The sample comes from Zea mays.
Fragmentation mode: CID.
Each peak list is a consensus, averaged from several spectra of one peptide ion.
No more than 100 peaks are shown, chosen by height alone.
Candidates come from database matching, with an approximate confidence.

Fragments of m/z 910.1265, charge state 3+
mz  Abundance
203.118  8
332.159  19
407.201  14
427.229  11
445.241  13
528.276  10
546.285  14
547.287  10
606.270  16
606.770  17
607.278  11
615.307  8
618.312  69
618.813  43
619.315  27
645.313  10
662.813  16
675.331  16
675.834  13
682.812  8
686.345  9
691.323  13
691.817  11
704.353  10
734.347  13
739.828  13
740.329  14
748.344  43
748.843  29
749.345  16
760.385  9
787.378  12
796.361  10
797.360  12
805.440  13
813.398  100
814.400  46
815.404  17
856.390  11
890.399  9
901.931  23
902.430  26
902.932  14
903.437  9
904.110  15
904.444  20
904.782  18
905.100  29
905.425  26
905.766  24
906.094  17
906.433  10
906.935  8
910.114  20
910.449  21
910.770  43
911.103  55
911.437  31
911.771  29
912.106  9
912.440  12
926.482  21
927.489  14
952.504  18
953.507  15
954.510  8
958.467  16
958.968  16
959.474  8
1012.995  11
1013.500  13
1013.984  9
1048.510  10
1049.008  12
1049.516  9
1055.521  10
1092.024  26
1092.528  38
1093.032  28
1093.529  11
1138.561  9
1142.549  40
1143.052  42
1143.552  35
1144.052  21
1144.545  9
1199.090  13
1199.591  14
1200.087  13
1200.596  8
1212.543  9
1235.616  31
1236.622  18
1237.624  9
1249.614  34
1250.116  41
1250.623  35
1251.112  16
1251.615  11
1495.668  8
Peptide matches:
  MVTLTSATLVHAFDWELPAGQTPDK (0.99)
Mods: none; Monoisotopic mass: 2727.3578 Da; Intensity explained: 58%; Cleavages seen: 11 of 24; Residues the ladder does not order: M1-V2, T8-V10, H11-W15, P18-A19, G20-K25
Labelled peaks:
* 203.118 = a2
* 332.159 = b3
* 407.201 = y8(2+)
* 427.229 = b4-H2O
* 445.241 = b4
* 546.285 = b5
* 547.287 = b5 13C
* 615.307 = b6-H2O
* 645.313 = y6
* 686.345 = b7-H2O
* 704.353 = b7
* 796.361 = y8-NH3
* 813.398 = y8
* 814.400 = y8 13C
* 815.404 = y8 13C2
* 856.390 = y15(2+)
* 901.931 = b16(2+)
* 902.430 = b16(2+) 13C
* 902.932 = b16(2+) 13C2
* 903.437 = b16(2+) 13C3
* 904.110 = p-H2O(3+)
* 904.444 = p-H2O(3+) 13C
* 904.782 = p-H2O(3+) 13C2
* 910.114 = p(3+)
* 910.449 = p(3+) 13C
* 910.770 = p(3+) 13C2
* 911.103 = p(3+) 13C3
* 926.482 = y9
* 927.489 = y9 13C
* 958.467 = b17(2+)
* 958.968 = b17(2+) 13C
* 959.474 = b17(2+) 13C2
* 1012.995 = y18(2+)
* 1013.500 = y18(2+) 13C
* 1048.510 = y19(2+)
* 1049.008 = y19(2+) 13C
* 1049.516 = y19(2+) 13C2
* 1055.521 = y10
* 1092.024 = y20(2+)
* 1092.528 = y20(2+) 13C
* 1093.032 = y20(2+) 13C2
* 1093.529 = y20(2+) 13C3
* 1142.549 = y21(2+)
* 1143.052 = y21(2+) 13C
* 1143.552 = y21(2+) 13C2
* 1144.052 = y21(2+) 13C3
* 1199.090 = y22(2+)
* 1199.591 = y22(2+) 13C
* 1200.087 = y22(2+) 13C2
* 1200.596 = y22(2+) 13C3
* 1249.614 = y23(2+)
* 1250.116 = y23(2+) 13C
* 1250.623 = y23(2+) 13C2
* 1251.112 = y23(2+) 13C3